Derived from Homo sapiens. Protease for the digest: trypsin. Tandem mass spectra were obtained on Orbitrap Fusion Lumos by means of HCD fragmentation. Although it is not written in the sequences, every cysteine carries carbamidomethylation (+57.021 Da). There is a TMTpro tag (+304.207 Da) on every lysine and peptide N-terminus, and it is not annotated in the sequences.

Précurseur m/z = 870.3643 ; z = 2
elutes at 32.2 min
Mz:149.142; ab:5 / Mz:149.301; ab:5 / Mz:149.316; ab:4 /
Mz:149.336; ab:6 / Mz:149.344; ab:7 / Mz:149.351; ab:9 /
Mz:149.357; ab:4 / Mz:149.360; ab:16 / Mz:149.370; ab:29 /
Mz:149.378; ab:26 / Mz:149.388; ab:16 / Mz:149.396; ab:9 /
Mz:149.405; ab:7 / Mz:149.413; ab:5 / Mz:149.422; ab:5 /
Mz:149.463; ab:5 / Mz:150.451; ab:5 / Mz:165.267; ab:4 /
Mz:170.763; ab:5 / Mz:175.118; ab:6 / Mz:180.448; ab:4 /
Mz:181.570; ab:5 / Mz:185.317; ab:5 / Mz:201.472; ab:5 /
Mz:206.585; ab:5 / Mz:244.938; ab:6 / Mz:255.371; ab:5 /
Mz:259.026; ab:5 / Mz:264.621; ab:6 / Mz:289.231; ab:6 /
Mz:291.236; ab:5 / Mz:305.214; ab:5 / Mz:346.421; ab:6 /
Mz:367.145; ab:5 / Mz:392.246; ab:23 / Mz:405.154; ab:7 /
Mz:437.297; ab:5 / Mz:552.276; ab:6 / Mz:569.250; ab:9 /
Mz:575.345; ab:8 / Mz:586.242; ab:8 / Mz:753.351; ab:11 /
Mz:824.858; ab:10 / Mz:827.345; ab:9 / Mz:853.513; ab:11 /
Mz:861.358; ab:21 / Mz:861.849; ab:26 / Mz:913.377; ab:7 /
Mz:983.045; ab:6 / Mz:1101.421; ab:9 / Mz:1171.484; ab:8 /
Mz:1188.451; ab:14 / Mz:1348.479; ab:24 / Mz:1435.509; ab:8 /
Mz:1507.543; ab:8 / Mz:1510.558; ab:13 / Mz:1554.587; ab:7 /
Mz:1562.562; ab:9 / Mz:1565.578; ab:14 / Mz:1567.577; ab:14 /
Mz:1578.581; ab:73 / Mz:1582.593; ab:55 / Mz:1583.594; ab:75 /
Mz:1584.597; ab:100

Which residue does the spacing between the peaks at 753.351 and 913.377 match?
The difference is 160.026, which corresponds to cysteine (C) with carbamidomethylation, residue mass 160.031.

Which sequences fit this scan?
SCSNCGNSFCSR 0.99

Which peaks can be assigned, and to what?
y1 175.118, y4 569.250, y7 827.345, y9 1101.421, y10 1188.451, y11 1348.479, b1 392.246, b2 552.276, b4 753.351, b5 913.377, b8 1171.484, y3-17 405.154, parent-18^2+ 861.358, parent-17^2+ 861.849, intact tag 305.214